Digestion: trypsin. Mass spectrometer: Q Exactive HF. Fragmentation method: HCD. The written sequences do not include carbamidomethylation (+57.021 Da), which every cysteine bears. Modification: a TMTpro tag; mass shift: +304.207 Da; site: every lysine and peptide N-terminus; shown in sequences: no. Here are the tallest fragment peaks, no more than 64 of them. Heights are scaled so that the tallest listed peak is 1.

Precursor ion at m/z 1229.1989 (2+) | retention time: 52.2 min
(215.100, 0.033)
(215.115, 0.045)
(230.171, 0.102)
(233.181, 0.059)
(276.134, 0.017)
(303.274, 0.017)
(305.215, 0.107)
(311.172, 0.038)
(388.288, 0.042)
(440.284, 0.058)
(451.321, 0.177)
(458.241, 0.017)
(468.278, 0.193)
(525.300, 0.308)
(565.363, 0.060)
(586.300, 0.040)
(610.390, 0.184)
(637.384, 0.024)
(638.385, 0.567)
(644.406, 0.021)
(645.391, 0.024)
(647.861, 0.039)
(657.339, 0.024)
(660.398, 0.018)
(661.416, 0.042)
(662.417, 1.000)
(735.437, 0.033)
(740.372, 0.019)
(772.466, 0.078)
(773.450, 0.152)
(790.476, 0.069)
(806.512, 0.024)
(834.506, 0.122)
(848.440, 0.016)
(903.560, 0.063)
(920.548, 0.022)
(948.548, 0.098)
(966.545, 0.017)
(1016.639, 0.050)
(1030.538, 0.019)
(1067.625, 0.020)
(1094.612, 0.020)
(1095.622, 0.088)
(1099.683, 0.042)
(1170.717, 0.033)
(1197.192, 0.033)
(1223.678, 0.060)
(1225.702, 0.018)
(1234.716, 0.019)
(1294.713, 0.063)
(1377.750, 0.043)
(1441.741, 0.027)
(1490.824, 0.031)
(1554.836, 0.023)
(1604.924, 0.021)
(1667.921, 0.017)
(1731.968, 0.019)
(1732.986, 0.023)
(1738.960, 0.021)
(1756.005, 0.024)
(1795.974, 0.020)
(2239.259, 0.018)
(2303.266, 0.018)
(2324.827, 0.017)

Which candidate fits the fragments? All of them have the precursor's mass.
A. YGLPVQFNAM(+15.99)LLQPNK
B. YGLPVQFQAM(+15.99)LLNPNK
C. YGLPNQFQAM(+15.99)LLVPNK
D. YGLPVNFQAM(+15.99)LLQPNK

Answer D: YGLPVNFQAM(+15.99)LLQPNK.

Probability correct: 99%
Fragment assignments: 451.321 (y1) | 565.363 (y2) | 662.417 (y3) | 790.476 (y4) | 903.560 (y5) | 1016.639 (y6) | 1234.716 (y8) | 468.278 (b1) | 525.300 (b2) | 638.385 (b3) | 735.437 (b4) | 834.506 (b5) | 948.548 (b6) | 1095.622 (b7) | 1223.678 (b8) | 1294.713 (b9) | 1441.741 (b10) | 1554.836 (b11) | 1667.921 (b12) | 1795.974 (b13) | 644.406 (y3-H2O) | 645.391 (y3-NH3) | 772.466 (y4-H2O) | 773.450 (y4-NH3) | 1099.683 (y7-CH4SO) | 1170.717 (y8-CH4SO) | 1756.005 (y13-CH4SO) | 1377.750 (b10-CH4SO) | 1731.968 (b13-CH4SO) | 440.284 (a1) | 610.390 (a3) | 806.512 (a5) | 920.548 (a6) | 1067.625 (a7) | 1197.192 (prec-CH4SO++) | 276.134 (int(FQ)) | 311.172 (int(PVN)) | 458.241 (int(PVNF)) | 586.300 (int(PVNFQ)) | 657.339 (int(PVNFQA)) | 305.215 (intact tag) | 1732.986 (b13-CH4SO isotope)